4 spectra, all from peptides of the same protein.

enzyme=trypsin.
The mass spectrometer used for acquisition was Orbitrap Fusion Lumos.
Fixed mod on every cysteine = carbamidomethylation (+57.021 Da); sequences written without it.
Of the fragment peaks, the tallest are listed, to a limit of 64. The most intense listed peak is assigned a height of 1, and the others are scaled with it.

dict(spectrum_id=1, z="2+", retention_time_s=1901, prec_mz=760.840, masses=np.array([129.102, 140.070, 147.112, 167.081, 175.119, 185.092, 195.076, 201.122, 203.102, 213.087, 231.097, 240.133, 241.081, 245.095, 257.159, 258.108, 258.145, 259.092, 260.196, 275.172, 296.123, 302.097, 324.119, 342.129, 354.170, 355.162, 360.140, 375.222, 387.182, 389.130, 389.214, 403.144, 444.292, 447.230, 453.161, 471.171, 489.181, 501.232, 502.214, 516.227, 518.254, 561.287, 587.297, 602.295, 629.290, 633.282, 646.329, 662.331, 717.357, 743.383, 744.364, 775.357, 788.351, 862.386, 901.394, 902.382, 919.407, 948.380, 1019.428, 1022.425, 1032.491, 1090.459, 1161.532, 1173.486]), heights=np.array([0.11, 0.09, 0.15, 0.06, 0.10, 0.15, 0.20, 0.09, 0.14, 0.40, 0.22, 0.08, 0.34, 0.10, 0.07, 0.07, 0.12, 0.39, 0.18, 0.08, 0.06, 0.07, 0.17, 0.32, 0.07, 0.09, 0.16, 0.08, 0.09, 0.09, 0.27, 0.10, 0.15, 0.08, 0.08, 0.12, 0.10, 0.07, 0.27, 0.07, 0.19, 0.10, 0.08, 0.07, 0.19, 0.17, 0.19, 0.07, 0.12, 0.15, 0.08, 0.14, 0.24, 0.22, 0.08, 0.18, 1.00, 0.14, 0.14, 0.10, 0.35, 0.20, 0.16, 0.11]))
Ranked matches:
1) ETEELGSEQENQK [99%]
Ions assigned:
- 147.11: y1
- 275.17: y2
- 389.21: y3
- 518.25: y4
- 775.36: y6
- 862.39: y7
- 919.41: y8
- 1032.49: y9
- 1161.53: y10
- 231.10: b2
- 360.14: b3
- 489.18: b4
- 129.10: y1-H2O
- 257.16: y2-H2O
- 258.15: y2-NH3
- 501.23: y4-NH3
- 629.29: y5-NH3
- 901.39: y8-H2O
- 902.38: y8-NH3
- 213.09: b2-H2O
- 342.13: b3-H2O
- 471.17: b4-H2O
- 203.10: a2
- 241.08: int. EE-H2O
- 258.11: int. EQ
- 259.09: int. EE

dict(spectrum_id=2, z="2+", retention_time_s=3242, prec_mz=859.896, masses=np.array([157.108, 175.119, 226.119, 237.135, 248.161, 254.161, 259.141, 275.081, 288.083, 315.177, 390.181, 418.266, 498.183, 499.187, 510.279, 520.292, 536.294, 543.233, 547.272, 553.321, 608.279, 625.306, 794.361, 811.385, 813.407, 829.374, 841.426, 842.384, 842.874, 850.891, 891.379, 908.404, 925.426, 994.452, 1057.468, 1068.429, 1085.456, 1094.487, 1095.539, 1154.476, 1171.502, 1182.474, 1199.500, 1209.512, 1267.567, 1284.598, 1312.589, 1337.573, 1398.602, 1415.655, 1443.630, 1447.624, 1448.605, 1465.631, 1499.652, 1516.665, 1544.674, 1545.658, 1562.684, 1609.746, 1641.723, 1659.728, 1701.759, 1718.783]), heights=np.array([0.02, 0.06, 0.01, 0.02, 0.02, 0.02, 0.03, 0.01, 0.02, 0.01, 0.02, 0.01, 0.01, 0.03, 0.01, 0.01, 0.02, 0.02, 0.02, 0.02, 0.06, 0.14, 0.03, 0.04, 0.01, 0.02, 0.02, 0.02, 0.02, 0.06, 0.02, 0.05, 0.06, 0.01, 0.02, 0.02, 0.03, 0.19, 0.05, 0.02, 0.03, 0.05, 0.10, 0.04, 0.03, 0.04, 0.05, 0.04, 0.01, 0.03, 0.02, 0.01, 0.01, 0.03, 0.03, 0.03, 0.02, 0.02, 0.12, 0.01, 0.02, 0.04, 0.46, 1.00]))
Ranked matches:
1) RPQQDWNCNLMTR [99%]
Ions assigned:
- 175.12: y1
- 520.29: y4
- 794.36: y6
- 908.40: y7
- 1094.49: y8
- 1209.51: y9
- 1337.57: y10
- 1465.63: y11
- 1562.68: y12
- 254.16: b2
- 510.28: b4
- 625.31: b5
- 811.39: b6
- 925.43: b7
- 1085.46: b8
- 543.23: b8²⁺
- 1199.50: b9
- 1312.59: b10
- 1443.63: b11
- 1544.67: b12
- 157.11: y1-H2O
- 259.14: y2-NH3
- 390.18: y3-NH3
- 891.38: y7-NH3
- 1447.62: y11-H2O
- 1448.61: y11-NH3
- 1545.66: y12-NH3
- 237.14: b2-NH3
- 608.28: b5-NH3
- 1068.43: b8-NH3
- 1182.47: b9-NH3
- 1057.47: a8
- 1171.50: a9
- 1284.60: a10
- 850.89: p-H2O²⁺
- 1718.78: p

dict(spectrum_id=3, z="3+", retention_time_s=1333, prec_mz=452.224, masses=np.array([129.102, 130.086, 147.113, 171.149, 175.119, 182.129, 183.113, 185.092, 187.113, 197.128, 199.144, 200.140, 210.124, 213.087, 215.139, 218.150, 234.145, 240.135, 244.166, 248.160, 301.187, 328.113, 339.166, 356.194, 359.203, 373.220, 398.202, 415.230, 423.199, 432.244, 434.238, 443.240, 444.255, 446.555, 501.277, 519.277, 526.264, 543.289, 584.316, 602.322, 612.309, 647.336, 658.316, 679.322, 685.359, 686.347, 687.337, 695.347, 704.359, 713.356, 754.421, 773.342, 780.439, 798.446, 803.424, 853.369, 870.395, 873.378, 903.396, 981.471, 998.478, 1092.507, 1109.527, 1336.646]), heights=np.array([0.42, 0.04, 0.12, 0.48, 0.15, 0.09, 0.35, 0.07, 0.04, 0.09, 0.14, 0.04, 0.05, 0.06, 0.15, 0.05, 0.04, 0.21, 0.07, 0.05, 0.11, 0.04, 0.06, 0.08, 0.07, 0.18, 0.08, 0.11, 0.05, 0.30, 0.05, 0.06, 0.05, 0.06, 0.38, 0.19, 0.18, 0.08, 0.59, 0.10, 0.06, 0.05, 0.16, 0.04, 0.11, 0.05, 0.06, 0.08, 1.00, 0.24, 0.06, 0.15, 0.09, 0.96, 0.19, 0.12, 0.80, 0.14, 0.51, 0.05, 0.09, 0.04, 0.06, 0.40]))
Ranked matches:
1) QVEKPDDQNGPK [99%]
Ions assigned:
- 147.11: y1
- 244.17: y2
- 301.19: y3
- 415.23: y4
- 543.29: y5
- 658.32: y6
- 773.34: y7
- 870.40: y8
- 129.10: y1-H2O
- 130.09: y1-NH3
- 398.20: y4-NH3
- 526.26: y5-NH3
- 853.37: y8-NH3
- 981.47: y9-NH3
- 1109.53: y10-H2O
- 210.12: b2-H2O
- 339.17: b3-H2O
- 200.14: a2
- 328.11: int. PDD

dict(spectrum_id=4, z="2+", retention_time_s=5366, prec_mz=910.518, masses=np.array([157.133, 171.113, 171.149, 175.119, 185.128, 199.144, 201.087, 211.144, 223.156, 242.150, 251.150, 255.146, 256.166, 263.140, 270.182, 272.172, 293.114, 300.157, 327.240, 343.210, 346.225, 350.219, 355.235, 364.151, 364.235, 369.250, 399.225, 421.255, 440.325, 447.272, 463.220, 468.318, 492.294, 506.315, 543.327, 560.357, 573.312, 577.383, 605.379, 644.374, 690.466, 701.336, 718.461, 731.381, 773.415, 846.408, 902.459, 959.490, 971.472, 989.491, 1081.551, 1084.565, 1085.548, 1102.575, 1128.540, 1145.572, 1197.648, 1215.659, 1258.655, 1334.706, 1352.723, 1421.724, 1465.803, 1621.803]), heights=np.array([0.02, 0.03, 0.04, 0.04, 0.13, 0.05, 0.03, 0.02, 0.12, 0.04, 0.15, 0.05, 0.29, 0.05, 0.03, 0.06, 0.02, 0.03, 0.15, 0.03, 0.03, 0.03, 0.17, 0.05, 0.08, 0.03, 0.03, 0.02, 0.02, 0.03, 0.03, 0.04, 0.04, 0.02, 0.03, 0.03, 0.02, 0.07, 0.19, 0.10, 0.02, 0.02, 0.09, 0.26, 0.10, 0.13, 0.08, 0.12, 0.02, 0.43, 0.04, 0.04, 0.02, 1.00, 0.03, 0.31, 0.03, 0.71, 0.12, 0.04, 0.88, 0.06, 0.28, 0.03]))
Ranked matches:
1) LAAVIHIISEETSLAPR [99%]
Ions assigned:
- 175.12: y1
- 272.17: y2
- 343.21: y3
- 543.33: y5
- 644.37: y6
- 773.42: y7
- 902.46: y8
- 989.49: y9
- 1102.58: y10
- 1215.66: y11
- 1352.72: y12
- 1465.80: y13
- 185.13: b2
- 256.17: b3
- 355.24: b4
- 468.32: b5
- 605.38: b6
- 718.46: b7
- 255.15: y2-NH3
- 971.47: y9-H2O
- 1084.57: y10-H2O
- 1085.55: y10-NH3
- 1197.65: y11-H2O
- 1334.71: y12-H2O
- 157.13: a2
- 327.24: a4
- 440.33: a5
- 577.38: a6
- 690.47: a7
- 171.11: int. AV
- 223.16: int. IH-CO
- 242.15: int. AAV
- 251.15: int. IH
- 350.22: int. VIH
- 364.24: int. IHI
- 421.26: int. AVIH
Further peaks fit a co-eluting peptide: VVAEYIWIDGTGQNVR, charge 2, m/z 910.47; its peaks: b2 199.14, b3 270.18, b4 399.23, y5 573.31, y7 731.38, y8 846.41, y9 959.49, y10 1145.57, y11 1258.66, y12 1421.72, y14 1621.80

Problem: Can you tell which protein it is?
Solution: Radial spoke head protein 9 homolog (g.28612, A0A1B6FI50, Cuerna arida).

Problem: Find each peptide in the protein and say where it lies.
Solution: ETEELGSEQENQK (134-146), QVEKPDDQNGPK (196-207), LAAVIHIISEETSLAPR (236-252), RPQQDWNCNLMTR (288-300).

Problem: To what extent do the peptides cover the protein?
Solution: Covered residues: 55/422 (13%).